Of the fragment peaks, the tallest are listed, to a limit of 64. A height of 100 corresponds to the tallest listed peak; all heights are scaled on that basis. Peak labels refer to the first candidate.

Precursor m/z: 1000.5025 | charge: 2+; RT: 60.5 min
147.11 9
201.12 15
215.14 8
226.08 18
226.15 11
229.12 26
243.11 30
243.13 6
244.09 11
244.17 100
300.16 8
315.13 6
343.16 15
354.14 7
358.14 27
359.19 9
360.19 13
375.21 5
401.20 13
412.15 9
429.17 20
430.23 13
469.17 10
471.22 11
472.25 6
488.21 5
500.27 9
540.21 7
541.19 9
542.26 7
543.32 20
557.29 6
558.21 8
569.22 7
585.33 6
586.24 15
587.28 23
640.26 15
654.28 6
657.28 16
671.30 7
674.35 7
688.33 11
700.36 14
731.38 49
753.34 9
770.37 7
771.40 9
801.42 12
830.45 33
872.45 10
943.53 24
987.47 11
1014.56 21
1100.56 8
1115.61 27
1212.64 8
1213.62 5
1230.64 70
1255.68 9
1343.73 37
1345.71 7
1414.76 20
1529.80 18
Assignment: no reliable match

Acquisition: For digestion, trypsin was used. Acquisition instrument: Q Exactive HF.